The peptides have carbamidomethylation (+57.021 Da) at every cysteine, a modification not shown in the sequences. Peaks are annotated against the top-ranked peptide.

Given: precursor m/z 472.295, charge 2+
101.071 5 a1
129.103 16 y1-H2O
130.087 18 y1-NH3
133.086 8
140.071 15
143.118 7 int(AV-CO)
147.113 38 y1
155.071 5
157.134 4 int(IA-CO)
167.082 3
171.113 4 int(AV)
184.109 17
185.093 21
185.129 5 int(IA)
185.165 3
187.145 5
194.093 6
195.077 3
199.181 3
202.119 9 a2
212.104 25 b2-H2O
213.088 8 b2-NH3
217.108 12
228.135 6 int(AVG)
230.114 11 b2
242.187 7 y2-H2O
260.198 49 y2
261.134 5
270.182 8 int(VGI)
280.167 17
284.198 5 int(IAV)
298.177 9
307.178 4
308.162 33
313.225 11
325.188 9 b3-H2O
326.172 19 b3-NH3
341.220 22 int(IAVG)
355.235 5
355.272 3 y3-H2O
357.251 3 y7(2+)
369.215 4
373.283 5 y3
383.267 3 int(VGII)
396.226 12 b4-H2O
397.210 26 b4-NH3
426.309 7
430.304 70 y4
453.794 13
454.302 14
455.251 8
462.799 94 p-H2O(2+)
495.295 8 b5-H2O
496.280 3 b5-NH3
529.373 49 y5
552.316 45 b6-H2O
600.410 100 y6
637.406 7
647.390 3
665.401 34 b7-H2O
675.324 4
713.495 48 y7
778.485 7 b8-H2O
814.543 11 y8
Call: QTIAVGIIK as its M+1 isotope
Posterior probability: 0.90
Modified residues: none
Intensity explained: 76%
Bonds covered: 8 of 8
Measured neutral mass: 942.575 Da (M+1 peak)

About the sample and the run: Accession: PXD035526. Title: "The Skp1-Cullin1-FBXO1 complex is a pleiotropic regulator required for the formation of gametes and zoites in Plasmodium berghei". The sample was sourced from Plasmodium berghei anka. Conditions of this sample: strain: ANKA; extract: anti-HA co-immunoprecipitation.